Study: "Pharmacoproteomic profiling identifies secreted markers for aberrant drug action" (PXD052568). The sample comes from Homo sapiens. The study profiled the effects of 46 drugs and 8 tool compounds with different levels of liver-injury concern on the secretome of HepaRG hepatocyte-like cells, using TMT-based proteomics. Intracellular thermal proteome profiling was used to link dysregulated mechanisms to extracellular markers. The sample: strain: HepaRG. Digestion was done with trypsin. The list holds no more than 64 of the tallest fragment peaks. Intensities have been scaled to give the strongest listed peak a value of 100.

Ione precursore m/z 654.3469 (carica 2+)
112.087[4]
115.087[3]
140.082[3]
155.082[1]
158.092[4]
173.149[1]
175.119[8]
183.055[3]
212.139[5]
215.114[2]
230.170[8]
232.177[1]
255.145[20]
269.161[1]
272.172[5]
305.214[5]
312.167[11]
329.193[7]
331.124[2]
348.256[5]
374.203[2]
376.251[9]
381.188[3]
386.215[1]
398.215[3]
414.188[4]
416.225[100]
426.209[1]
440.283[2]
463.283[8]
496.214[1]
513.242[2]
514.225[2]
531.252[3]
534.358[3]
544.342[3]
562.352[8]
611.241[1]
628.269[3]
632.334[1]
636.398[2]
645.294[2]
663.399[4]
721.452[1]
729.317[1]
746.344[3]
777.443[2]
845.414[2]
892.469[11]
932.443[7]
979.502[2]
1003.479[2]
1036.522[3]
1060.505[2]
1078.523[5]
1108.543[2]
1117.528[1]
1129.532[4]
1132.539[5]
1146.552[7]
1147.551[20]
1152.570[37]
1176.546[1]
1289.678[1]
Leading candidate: (tmtpro)-ASVTNDSGPR
Match confidence: firm
Modified residues: a TMTpro tag on the N-terminus
Chemical formula: C47[13C]7H91N15[15N]2O20
Theoretical neutral mass: 1306.6802 Da
Explained intensity: 65%
Bond coverage: 9 of 9
Neutral mass: 1306.679 Da
Fragment matches:
- 175.119: y1
- 272.172: y2
- 329.193: y3
- 416.225: y4
- 531.252: y5
- 645.294: y6
- 746.344: y7
- 845.414: y8
- 932.443: y9
- 376.251: b1
- 463.283: b2
- 562.352: b3
- 663.399: b4
- 777.443: b5
- 892.469: b6
- 979.502: b7
- 1036.522: b8
- 158.092: y1-17
- 255.145: y2-17
- 312.167: y3-17
- 398.215: y4-18
- 513.242: y5-18
- 514.225: y5-17
- 628.269: y6-17
- 729.317: y7-17
- 544.342: b3-18
- 348.256: a1
- 534.358: a3
- 155.082: internal-GP
- 331.124: internal-TND
- 112.087: R-17 immonium
- 305.214: intact tag